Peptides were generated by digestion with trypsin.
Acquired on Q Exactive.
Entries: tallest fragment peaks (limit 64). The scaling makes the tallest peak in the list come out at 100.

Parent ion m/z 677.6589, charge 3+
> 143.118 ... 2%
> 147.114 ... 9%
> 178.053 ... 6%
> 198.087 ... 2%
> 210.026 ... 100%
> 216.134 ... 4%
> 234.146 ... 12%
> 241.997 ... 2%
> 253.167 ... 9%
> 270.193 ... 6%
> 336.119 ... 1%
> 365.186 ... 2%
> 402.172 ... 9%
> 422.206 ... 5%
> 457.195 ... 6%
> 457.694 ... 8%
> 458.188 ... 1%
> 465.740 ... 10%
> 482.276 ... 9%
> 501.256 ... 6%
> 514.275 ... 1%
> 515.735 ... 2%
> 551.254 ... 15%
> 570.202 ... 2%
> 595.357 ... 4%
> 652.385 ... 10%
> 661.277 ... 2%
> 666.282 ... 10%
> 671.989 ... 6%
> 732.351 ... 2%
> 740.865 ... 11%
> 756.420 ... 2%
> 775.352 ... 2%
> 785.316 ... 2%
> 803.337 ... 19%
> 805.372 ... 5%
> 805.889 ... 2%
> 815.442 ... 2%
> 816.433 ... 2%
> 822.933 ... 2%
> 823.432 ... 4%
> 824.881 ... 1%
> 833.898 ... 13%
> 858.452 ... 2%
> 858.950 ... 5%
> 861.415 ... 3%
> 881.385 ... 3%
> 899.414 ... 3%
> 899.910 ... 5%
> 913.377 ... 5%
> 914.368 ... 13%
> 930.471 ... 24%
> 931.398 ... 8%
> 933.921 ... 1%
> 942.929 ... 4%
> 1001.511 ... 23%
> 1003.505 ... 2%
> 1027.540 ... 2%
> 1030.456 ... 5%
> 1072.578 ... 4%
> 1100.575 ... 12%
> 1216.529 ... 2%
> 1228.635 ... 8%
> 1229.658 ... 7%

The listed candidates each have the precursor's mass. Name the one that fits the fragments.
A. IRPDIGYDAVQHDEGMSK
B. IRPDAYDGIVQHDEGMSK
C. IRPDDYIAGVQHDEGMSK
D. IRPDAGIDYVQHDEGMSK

A, i.e. IRPDIGYDAVQHDEGMSK.

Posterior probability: 99%
Assigned peaks: {"147.11": "y1+", "234.15": "y2+", "365.19": "y3+", "422.21": "y4+", "551.25": "y5+", "666.28": "y6+", "803.34": "y7+", "402.17": "y7++", "931.40": "y8+", "1030.46": "y9+", "515.74": "y9++", "1216.53": "y11+", "775.35": "y14++", "881.39": "y16++", "270.19": "b2+", "482.28": "b4+", "595.36": "b5+", "652.39": "b6+", "815.44": "b7+", "930.47": "b8+", "465.74": "b8++", "1001.51": "b9+", "501.26": "b9++", "1100.58": "b10+", "1228.64": "b11+", "740.87": "b13++", "833.90": "b15++", "899.41": "b16++", "942.93": "b17++", "216.13": "y2-H2O+", "785.32": "y7-H2O+", "913.38": "y8-H2O+", "914.37": "y8-NH3+", "457.20": "y8-H2O++", "457.69": "y8-NH3++", "253.17": "b2-NH3+", "732.35": "b13-NH3++", "824.88": "b15-H2O++", "933.92": "b17-H2O++", "1072.58": "a10+", "671.99": "prec-NH3+++", "336.12": "internal GYD", "899.91": "b16++ 13C"}